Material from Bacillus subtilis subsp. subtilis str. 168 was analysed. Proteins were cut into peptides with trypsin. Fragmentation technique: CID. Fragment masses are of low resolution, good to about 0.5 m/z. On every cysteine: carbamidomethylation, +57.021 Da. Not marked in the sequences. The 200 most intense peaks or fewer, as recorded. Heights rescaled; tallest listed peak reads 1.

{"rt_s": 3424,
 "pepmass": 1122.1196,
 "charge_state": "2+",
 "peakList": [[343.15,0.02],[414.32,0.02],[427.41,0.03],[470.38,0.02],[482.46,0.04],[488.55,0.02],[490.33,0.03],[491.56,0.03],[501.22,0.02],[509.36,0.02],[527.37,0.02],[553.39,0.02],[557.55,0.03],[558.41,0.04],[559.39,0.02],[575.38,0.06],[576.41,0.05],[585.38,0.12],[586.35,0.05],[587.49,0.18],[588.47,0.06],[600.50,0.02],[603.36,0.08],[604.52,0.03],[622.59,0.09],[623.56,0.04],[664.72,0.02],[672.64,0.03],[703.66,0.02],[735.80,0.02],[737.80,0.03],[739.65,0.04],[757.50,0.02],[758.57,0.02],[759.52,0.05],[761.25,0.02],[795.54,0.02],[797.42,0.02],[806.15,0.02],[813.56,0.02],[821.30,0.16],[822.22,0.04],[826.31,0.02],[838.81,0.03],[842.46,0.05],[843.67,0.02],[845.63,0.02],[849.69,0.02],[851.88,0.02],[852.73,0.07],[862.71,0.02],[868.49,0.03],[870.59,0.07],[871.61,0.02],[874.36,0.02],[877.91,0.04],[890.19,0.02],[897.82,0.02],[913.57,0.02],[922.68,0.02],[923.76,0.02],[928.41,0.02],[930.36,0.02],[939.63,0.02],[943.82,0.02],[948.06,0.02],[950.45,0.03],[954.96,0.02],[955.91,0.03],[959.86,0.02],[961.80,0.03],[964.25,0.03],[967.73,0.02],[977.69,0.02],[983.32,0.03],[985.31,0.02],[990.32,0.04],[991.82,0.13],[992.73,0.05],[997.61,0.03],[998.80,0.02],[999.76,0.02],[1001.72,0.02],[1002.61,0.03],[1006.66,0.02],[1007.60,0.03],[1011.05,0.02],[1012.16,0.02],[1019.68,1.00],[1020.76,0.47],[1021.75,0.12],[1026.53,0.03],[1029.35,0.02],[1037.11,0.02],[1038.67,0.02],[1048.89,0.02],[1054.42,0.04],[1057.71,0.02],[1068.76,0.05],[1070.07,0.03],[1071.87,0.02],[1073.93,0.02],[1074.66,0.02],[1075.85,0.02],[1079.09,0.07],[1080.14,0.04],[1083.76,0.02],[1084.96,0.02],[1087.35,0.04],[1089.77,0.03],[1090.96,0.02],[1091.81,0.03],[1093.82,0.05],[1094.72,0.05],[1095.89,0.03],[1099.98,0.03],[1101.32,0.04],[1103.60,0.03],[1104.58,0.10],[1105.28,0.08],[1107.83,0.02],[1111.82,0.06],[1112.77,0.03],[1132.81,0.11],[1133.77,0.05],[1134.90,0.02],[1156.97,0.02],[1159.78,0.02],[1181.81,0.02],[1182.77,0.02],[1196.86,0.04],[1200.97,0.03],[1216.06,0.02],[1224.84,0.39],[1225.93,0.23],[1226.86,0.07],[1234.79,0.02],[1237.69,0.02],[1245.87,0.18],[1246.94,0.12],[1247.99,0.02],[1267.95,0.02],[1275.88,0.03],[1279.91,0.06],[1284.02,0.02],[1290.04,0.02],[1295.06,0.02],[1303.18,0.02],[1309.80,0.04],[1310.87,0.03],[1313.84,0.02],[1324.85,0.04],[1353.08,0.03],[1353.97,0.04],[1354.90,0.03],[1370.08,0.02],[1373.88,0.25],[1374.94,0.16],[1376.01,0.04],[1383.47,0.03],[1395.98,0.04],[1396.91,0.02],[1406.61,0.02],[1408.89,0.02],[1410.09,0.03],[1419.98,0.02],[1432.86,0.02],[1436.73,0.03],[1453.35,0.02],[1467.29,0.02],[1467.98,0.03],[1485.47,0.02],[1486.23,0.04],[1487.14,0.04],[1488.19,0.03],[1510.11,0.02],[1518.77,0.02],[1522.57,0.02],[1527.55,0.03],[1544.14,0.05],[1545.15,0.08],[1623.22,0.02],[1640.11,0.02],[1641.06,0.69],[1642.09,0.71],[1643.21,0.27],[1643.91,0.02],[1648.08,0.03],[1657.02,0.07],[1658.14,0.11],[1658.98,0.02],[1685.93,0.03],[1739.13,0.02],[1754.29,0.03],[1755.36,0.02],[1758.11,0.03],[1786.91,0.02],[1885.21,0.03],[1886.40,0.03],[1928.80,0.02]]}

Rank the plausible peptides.
GFGPMLPGIKLIPYGDVEALR, 99%

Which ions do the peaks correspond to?
- 587.49: y5
- 759.52: y7
- 1019.68: y9
- 1132.81: y10
- 1245.87: y11
- 1373.88: y12
- 1641.06: y15
- 821.30: y15^2+
- 991.82: y18^2+
- 490.33: b5
- 603.36: b6
- 757.50: b8
- 870.59: b9
- 1111.82: b11
- 1224.84: b12
- 1657.02: b16
- 1002.61: y9-NH3
- 585.38: b6-H2O
- 1094.72: b11-NH3
- 1467.98: b14-NH3
- 575.38: a6
- 1196.86: a12
- 586.35: b6-H2O isotope
- 588.47: y5 isotope
- 604.52: b6 isotope
- 871.61: b9 isotope
- 1020.76: y9 isotope
- 1095.89: b11-NH3 isotope
- 1112.77: b11 isotope
- 1133.77: y10 isotope
- 1225.93: b12 isotope
- 1246.94: y11 isotope
- 1374.94: y12 isotope
- 1642.09: y15 isotope

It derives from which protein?
Ornithine aminotransferase (rocD, P38021), residues 163 to 183.

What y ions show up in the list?
y5, y7, y9, y10, y11, y12, y15 and y18.

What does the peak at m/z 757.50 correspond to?
The ion b8 accounts for m/z 757.50: the first 8 residues (GFGPMLPG), charge 1+.

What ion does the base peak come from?
What appears at m/z 1019.68 is y9, namely the last 9 residues (PYGDVEALR), charge 1+.